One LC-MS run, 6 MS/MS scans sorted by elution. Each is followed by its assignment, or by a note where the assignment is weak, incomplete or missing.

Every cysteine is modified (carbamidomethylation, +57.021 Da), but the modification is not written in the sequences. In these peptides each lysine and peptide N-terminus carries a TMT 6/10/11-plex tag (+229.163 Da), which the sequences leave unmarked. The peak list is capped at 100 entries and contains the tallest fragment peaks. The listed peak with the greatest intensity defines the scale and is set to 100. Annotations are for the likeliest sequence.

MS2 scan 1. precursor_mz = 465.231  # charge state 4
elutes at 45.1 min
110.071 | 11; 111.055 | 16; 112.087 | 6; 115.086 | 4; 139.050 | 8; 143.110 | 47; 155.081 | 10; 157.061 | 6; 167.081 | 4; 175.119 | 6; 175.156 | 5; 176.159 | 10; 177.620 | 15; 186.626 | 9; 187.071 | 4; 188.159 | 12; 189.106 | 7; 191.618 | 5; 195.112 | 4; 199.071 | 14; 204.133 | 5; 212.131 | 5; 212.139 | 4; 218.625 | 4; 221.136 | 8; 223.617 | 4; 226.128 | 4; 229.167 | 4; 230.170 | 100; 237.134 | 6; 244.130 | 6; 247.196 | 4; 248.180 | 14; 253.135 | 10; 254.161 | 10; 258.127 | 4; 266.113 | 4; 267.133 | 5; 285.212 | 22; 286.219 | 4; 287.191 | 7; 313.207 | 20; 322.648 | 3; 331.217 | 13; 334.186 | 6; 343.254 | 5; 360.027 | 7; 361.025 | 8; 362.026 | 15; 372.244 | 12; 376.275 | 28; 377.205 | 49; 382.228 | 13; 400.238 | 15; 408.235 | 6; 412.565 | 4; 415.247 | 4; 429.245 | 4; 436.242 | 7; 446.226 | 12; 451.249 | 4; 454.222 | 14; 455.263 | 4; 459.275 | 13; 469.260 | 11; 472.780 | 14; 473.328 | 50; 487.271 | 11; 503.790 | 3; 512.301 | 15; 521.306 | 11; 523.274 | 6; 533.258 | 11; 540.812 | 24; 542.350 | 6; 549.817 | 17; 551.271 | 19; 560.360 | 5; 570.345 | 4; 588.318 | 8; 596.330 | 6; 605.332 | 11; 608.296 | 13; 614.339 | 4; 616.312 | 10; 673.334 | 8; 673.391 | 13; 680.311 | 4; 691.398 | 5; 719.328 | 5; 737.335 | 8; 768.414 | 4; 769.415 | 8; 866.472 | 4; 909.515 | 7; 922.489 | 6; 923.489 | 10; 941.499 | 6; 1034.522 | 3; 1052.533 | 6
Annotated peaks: y1 +K (376.275), y2 +P (473.328), b1 +M[+15.9949] (377.205), b3 +SS (551.271), b4 +E (680.311), b5 +G (737.335), y3-H3PO4 (542.350), y4-H3PO4 (673.391), y5-H3PO4²⁺ (415.247), y7-H3PO4²⁺ (512.301), y8-H3PO4²⁺ (540.812), y9-H3PO4²⁺ (605.332), b2-CH4SO (400.238), b2-H2O (446.226), b3-CH4SO (487.271), b3-H2O (533.258), b4-CH4SO (616.312), b5-CH4SO (673.334), b5-H2O (719.328), a2 (436.242), a3 (523.274), GPPR internal (408.235), immonium R-NH3 (112.087), intact tag (230.170)
Suggested sequence: M[+15.9949]SSEGPPRMS[+79.9663]PK
How sure: 0.40
Competing matches: M[+15.9949]S[+79.9663]SEGPPRMSPK, 0.40; M[+15.9949]SS[+79.9663]EGPPRMSPK, 0.20
The doubt is over which residue is modified.
From protein: Ataxin-2 (ATXN2, Q99700)

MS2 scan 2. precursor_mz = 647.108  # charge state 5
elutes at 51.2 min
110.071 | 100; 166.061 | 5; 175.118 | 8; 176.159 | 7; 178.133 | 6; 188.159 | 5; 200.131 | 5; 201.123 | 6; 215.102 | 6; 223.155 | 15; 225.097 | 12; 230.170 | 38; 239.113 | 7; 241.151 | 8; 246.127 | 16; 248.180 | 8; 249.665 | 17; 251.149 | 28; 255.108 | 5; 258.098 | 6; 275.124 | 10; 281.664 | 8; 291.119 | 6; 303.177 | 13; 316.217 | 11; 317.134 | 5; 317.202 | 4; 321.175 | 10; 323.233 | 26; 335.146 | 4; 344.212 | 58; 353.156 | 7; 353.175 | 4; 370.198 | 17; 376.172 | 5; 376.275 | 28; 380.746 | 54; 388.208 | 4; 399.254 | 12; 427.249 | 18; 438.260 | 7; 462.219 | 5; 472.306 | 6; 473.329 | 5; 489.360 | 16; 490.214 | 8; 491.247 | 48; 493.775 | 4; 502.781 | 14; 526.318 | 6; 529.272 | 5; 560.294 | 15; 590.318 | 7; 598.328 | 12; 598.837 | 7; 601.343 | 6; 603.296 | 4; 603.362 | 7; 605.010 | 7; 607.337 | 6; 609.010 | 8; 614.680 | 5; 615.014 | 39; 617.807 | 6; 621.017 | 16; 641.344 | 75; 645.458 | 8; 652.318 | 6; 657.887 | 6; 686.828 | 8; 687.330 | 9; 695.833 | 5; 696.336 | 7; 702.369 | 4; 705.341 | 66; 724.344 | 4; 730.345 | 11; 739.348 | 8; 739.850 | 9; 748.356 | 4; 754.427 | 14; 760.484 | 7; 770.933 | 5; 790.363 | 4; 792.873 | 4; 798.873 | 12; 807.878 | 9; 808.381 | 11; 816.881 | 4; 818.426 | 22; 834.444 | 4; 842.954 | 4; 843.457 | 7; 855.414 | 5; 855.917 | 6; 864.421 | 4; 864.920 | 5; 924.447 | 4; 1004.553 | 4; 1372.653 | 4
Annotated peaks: y1 +K (376.275), y2 +L (489.360), y3 +R (645.458), y3²⁺ (323.233), y4 +D (760.484), y4²⁺ (380.746), y5²⁺ +D (438.260), y6 +E (1004.553), y6²⁺ (502.781), y7²⁺ +D (560.294), y8²⁺ +D (617.807), b1 +N (344.212), b2 +M[+15.9949] (491.247), b3 +V (590.318), b4 +D (705.341), b5 +L (818.426), y6-H2O²⁺ (493.775), y9-H3PO4²⁺ (652.318), y10-H3PO4²⁺ (695.833), y11-H3PO4²⁺ (739.348), y12-H3PO4²⁺ (807.878), y13-H3PO4²⁺ (864.421), b2-CH4SO (427.249), b3-CH4SO (526.318), b4-CH4SO (641.344), b4-H2O (687.330), b5-CH4SO (754.427), a1 (316.217), VD internal (215.102), HL-CO internal (223.155), HS internal (225.097), TH internal (239.113), HL internal (251.149), HH internal (275.124), NTH-H2O internal (335.146), NTH internal (353.156), THH internal (376.172), HHL internal (388.208), NTHH internal (490.214), immonium H (110.071), intact tag (230.170), y10-H3PO4²⁺ 13C (696.336), y11-H3PO4²⁺ 13C (739.850), y12-H3PO4²⁺ 13C (808.381), y13-H3PO4²⁺ 13C (864.920)
Suggested sequence: NM[+15.9949]VDLVNTHHLHSSS[+79.9663]DDEDDRLK
How sure: 0.85
Competing matches: NM[+15.9949]VDLVNTHHLHSS[+79.9663]SDDEDDRLK, 0.10
The doubt is over which residue is modified.
Molecular formula: C125[13C]8H214N37[15N]2O50PS; Monoisotopic mass: 3230.5069 Da; From protein: Serine/threonine-protein phosphatase 6 regulatory subunit 1 (PPP6R1, Q9UPN7)

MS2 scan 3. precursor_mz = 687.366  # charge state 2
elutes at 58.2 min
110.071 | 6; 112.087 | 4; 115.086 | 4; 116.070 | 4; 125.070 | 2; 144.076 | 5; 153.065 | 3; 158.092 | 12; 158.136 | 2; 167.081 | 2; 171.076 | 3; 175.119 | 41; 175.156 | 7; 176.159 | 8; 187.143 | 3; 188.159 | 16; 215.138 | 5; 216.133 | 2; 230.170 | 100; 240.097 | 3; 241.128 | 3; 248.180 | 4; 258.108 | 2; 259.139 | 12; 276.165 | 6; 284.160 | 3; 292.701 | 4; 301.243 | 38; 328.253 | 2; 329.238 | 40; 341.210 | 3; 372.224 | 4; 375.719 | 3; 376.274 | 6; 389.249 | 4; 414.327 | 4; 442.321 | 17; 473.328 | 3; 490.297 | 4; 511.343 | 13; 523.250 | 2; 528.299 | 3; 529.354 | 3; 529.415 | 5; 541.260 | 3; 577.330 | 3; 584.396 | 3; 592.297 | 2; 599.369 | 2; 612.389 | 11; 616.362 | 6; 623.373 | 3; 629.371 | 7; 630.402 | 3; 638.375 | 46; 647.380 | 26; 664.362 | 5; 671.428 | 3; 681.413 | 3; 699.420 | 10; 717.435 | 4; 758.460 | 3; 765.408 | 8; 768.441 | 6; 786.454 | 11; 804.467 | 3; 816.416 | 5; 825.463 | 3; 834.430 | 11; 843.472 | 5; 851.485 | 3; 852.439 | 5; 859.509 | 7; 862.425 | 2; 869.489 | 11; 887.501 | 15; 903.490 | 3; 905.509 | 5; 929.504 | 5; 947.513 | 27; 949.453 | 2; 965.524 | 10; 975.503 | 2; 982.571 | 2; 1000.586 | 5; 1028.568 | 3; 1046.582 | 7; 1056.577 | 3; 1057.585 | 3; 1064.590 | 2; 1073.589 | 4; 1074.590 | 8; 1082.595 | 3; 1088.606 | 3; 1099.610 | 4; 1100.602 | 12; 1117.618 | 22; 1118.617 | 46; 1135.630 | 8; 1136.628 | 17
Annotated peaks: y1 +R (175.119), y2 +T (276.165), y3 +L (389.249), y4 +T (490.297), y5 +S (577.330), y6 +S (664.362), y7 +T (765.408), y9²⁺ +LS[+79.9663] (523.250), b1 +V (329.238), b2 +L (442.321), y1-NH3 (158.092), y2-NH3 (259.139), y3-NH3 (372.224), y8-H3PO4 (834.430), y9-H3PO4 (947.513), b3-H3PO4 (511.343), b4-H3PO4 (612.389), b5-H3PO4 (699.420), b6-H3PO4 (786.454), b7-H3PO4 (887.501), b8-H3PO4 (1000.586), a1 (301.243), a2 (414.327), parent-H3PO4²⁺ (638.375), TL-CO internal (187.143), TL internal (215.138), immonium R-NH3 (112.087), intact tag (230.170)
Suggested sequence: VLS[+79.9663]TSSTLTR
How sure: 0.90
Molecular formula: C52[13C]4H102N14[15N]O22P; Monoisotopic mass: 1372.7166 Da; From protein: Integrin beta-4 (ITGB4, P16144)

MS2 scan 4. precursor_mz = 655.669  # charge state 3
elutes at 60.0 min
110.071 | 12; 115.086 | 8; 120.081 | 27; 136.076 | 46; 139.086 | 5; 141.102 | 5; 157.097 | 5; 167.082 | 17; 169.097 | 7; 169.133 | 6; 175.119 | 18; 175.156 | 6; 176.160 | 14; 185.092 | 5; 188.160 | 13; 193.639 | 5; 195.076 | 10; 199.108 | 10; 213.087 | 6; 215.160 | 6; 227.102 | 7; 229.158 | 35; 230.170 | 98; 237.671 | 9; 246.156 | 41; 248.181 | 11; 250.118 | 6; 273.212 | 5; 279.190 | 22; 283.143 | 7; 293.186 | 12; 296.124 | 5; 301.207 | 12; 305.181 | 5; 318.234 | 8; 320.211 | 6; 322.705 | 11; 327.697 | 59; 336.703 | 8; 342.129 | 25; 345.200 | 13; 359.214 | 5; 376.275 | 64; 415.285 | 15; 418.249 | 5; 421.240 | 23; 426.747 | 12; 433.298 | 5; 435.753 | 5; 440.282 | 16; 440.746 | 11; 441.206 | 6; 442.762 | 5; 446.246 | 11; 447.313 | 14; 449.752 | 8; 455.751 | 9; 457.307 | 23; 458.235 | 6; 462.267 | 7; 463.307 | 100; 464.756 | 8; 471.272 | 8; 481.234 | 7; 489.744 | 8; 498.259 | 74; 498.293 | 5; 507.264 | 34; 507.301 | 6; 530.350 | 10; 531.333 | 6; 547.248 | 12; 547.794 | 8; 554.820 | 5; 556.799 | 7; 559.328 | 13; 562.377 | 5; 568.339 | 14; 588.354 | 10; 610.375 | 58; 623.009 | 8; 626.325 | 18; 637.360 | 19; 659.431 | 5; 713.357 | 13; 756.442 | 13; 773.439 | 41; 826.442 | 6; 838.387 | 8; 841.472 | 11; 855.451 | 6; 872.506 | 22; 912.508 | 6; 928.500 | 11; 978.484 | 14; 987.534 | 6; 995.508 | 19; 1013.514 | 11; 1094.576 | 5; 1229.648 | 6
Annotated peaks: y1 +K (376.275), y2 +S (463.307), y3 +F (610.375), y4 +Y (773.439), y5 +V (872.506), y6 +D (987.534), b1 +A (301.207), b2 +R (457.307), b2²⁺ (229.158), b3²⁺ +Q (293.186), b7²⁺ (547.248), b2-NH3 (440.282), b3-NH3 (568.339), b4-H3PO4²⁺ (327.697), b6-H3PO4²⁺ (440.746), b7-H3PO4 (995.508), b7-H3PO4²⁺ (498.259), b8-H3PO4 (1094.576), b8-H3PO4²⁺ (547.794), a1 (273.212), parent-H3PO4³⁺ (623.009), PE-CO internal (199.108), PE internal (227.102), PED internal (342.129), immonium F (120.081), immonium Y (136.076), intact tag (230.170)
Suggested sequence: ARQS[+79.9663]PEDVYFSK
How sure: 0.99
Molecular formula: C79[13C]8H136N19[15N]2O28P; Monoisotopic mass: 1963.9810 Da; From protein: Ephrin type-A receptor 2 (EPHA2, P29317)

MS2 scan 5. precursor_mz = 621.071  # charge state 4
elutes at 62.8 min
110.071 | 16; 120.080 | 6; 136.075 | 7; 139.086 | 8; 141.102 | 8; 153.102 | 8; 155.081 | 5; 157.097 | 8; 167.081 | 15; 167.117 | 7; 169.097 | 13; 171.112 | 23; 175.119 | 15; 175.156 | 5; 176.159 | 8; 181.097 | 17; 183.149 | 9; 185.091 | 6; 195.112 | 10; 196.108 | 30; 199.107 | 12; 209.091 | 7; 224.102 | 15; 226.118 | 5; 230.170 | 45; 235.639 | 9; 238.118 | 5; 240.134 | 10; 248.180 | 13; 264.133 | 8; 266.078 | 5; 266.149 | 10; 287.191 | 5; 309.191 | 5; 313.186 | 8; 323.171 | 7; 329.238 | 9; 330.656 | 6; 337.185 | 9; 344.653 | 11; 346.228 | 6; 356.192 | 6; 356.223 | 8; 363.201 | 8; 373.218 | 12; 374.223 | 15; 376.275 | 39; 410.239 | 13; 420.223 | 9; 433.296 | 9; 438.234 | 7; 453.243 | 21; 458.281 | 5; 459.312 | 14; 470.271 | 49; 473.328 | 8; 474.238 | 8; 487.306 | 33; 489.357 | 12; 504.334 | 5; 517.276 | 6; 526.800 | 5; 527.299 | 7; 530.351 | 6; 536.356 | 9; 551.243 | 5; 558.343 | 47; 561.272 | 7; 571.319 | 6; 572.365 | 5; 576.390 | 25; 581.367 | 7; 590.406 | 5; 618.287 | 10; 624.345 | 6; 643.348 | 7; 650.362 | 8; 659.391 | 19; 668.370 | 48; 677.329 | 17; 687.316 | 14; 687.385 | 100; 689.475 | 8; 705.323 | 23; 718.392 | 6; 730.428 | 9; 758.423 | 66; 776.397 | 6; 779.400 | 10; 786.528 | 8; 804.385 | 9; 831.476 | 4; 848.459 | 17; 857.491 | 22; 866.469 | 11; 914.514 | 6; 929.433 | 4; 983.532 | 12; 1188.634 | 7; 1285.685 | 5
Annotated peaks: y1 +R (175.119), y3 +PT (373.218), y4 +P (470.271), y4²⁺ (235.639), y5 +T (571.319), y6 +P (668.370), y8 +PT (866.469), b1 +G (287.191), b2 +S (374.223), b3 +L (487.306), b4 +A (558.343), b5 +E (687.385), b6 +A (758.423), b7 +V (857.491), b8 +G (914.514), y3-NH3 (356.192), y4-NH3 (453.243), y6-H2O (650.362), y8-H2O (848.459), y12-H3PO4 (1188.634), y13-H3PO4 (1285.685), y13-H3PO4²⁺ (643.348), b9-H2O (983.532), a2 (346.228), a3 (459.312), a4 (530.351), a5 (659.391), a6 (730.428), PA-CO internal (141.102), VG internal (157.097), SP-H2O internal (167.081), PP-CO internal (167.117), PA internal (169.097), AV internal (171.112), PT-H2O internal (181.097), SP internal (185.091), PP internal (195.112), PT internal (199.107), PAA internal (240.134), PPA internal (266.149), PPAA internal (337.185), PPPA internal (363.201), intact tag (230.170)
Suggested sequence: GSLAEAVGSPPPAAT[+79.9663]PTPTPPTR
How sure: 0.65
Competing matches: GSLAEAVGSPPPAATPT[+79.9663]PTPPTR, 0.20; GSLAEAVGS[+79.9663]PPPAATPTPTPPTR, 0.10
The doubt is over which residue is modified.
From protein: Epsin-1 (EPN1, Q9Y6I3)

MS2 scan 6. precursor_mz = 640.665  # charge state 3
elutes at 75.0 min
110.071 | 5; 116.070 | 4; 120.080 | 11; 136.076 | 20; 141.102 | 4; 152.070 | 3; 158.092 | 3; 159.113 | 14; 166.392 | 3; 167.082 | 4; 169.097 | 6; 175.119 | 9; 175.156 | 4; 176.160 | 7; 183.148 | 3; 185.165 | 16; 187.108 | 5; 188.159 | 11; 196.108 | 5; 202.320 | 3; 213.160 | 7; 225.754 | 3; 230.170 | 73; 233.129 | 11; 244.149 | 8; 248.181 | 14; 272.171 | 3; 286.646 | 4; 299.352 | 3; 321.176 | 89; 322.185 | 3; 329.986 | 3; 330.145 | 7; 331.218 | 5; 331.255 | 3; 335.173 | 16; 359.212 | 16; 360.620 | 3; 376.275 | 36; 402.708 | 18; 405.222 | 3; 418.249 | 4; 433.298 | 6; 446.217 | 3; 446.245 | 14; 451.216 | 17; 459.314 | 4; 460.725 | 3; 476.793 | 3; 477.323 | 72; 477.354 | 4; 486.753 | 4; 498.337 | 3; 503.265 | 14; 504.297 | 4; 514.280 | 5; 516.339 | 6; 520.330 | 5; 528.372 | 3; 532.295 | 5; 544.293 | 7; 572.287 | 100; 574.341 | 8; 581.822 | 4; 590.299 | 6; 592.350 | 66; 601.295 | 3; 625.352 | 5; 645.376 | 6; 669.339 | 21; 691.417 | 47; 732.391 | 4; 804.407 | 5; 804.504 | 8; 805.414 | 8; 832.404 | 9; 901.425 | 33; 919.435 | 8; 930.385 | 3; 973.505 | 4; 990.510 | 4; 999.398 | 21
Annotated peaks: y1 +K (376.275), y2 +T (477.323), y3 +D (592.350), y4 +V (691.417), y5 +L (804.504), b1 +E (359.212), b2 +S (446.245), b3 +G (503.265), b6 +S[+79.9663]PY (930.385), y2-H2O (459.314), y3-H2O (574.341), b4-H3PO4 (572.287), b5-H3PO4 (669.339), b6-H3PO4 (832.404), b7-H3PO4 (919.435), b7-H2O (999.398), a1 (331.218), a2 (418.249), SV-CO internal (159.113), SV-H2O internal (169.097), VL-CO internal (185.165), SV internal (187.108), VL internal (213.160), immonium Y (136.076), intact tag (230.170)
Suggested sequence: ESGS[+79.9663]PYSVLVDTK
How sure: 0.98
Molecular formula: C76[13C]8H137N16[15N]2O30P; Monoisotopic mass: 1918.9695 Da; From protein: Zinc finger protein 652 (ZNF652, Q9Y2D9)

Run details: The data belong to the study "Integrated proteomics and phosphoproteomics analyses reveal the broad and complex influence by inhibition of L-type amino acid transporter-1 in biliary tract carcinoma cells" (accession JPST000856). Origin (species): Homo sapiens. The sample: strain: KKU-100; material: biliary tract cancer cells; extract: IMAC phosphopeptide enrichment. Enzyme used for proteolysis: trypsin. Spectra were acquired on Q Exactive.